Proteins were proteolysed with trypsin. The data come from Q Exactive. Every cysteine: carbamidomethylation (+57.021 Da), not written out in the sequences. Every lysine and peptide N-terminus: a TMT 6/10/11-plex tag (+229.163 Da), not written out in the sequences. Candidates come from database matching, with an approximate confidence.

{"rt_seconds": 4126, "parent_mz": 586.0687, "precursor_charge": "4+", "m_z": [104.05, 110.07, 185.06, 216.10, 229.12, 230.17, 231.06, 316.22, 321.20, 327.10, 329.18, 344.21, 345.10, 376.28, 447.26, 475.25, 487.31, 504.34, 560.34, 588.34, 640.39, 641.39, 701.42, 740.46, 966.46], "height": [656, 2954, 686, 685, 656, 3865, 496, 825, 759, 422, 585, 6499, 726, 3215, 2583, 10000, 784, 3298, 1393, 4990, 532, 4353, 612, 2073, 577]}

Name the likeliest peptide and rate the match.
NMILDDGGDLTNLVHQK 99%

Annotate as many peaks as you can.
104.05: immonium M | 110.07: immonium H | 216.10: int TN | 229.12: int LD | 230.17: cleaved tag | 231.06: int DD | 316.22: a1 | 321.20: y3++ | 329.18: int LTN | 344.21: b1 | 345.10: int DDGG | 376.28: y1 | 447.26: a2 | 475.25: b2 | 487.31: y2-NH3 | 504.34: y2 | 560.34: a3 | 588.34: b3 | 641.39: y3 | 701.42: b4 | 740.46: y4

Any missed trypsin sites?
None present.